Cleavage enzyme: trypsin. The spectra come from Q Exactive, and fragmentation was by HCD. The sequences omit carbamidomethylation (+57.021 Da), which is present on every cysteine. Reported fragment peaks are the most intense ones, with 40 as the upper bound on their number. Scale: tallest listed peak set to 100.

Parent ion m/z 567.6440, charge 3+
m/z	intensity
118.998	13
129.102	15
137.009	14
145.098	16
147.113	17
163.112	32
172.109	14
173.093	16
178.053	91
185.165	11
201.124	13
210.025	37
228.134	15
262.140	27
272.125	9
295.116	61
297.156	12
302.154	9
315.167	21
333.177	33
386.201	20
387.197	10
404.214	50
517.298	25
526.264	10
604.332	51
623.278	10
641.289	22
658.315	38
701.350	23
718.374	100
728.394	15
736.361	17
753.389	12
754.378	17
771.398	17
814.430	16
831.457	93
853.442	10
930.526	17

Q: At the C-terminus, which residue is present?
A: K = lysine.

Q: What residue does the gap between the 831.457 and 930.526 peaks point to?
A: Here the gap is 99.069, a match for valine (V) with its residue mass of 99.068.

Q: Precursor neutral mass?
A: 1699.910 Da, i.e. (m/z − 1.00728) × 3.

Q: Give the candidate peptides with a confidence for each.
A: TAGR[Deamidated]GVDLVLNSLAADK
Chance of being right: 90%

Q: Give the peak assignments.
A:
* 718.37 = y7
* 831.46 = y8
* 604.33 = y6
* 404.21 = y4
* 658.32 = b7
* 333.18 = y3
* 262.14 = y2
* 517.30 = y5
* 701.35 = y7-NH3
* 641.29 = b7-NH3
* 315.17 = y3-H2O
* 386.20 = b8^2
* 771.40 = b8
* 754.38 = b8-NH3
* 147.11 = y1
* 930.53 = y9
* 145.10 = a2
* 814.43 = y8-NH3
* 173.09 = b2
* 129.10 = y1-H2O
* 228.13 = int(LN)
* 201.12 = int(SL)
* 753.39 = b8-H2O
* 387.20 = b4
* 853.44 = b9-NH3
* 526.26 = b6-NH3
* 272.13 = int(GVD)

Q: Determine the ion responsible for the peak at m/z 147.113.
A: The peak at m/z 147.113 is the ion y1, which here means the last residue (K), charge 1+.

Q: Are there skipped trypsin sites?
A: None present.